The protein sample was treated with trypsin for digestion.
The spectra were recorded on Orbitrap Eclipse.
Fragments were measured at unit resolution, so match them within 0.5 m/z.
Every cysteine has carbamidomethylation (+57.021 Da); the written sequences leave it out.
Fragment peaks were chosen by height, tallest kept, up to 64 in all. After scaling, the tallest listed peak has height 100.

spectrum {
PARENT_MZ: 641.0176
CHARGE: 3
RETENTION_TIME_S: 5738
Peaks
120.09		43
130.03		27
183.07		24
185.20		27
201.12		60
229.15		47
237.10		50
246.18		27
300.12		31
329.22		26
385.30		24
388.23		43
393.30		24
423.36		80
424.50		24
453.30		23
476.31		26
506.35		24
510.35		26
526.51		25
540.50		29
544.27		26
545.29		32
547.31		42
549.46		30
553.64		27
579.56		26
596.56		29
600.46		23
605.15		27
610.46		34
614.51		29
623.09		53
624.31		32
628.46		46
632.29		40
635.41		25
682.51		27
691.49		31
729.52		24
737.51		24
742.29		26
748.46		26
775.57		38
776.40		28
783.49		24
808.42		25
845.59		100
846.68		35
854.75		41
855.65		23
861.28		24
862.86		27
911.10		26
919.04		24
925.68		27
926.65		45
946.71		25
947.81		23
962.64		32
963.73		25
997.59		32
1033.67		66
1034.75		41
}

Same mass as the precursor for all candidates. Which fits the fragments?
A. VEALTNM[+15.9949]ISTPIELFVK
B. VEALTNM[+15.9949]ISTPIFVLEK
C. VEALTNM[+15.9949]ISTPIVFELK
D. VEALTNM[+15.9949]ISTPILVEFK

A, sequence VEALTNM[+15.9949]ISTPIELFVK. For the b and y ions, the match counts are 14 for A, 12 for B, 12 for C and 12 for D.

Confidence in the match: very strong, 99%
Fragment ions: 120.09 = imm F | 201.12 = a2 | 229.15 = b2 | 246.18 = y2 | 300.12 = b3 | 385.30 = a4 | 393.30 = y3 | 423.36 = y7^2 | 506.35 = y4 | 628.46 = b6 | 635.41 = y5 | 748.46 = y6 | 775.57 = b7 | 845.59 = y7 | 846.68 = y7 iso1 | 946.71 = y8 | 1033.67 = y9 | 1034.75 = y9 iso1